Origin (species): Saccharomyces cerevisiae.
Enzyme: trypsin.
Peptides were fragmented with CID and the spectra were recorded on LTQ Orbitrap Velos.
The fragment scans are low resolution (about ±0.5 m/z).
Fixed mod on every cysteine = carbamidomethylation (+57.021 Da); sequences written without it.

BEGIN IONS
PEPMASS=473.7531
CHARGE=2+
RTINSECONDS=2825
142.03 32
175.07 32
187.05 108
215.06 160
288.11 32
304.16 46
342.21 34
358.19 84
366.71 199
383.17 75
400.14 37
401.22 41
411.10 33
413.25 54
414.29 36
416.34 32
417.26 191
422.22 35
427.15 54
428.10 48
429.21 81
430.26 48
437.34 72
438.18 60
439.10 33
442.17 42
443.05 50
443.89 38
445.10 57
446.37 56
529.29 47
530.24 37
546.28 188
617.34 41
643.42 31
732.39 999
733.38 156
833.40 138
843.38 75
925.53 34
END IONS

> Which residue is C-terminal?
Arginine, symbol R.

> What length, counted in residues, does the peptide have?
It contains 7 residues.

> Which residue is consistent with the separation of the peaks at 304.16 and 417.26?
The spacing of 113.10 matches leucine or isoleucine (L/I), whose residue mass is 113.08.

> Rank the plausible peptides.
ITWELER, 99%

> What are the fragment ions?
y5+ (732.39), y5++ (366.71), y3+ (417.26), y4+ (546.28), b2+ (215.06), y5+ isotope (733.38), y6+ (833.40), a2+ (187.05), b3-H2O+ (383.17), y4-NH3+ (529.29), y2+ (304.16), b3+ (401.22), y3-NH3+ (400.14), b4+ (530.24), y1+ (175.07), b5+ (643.42)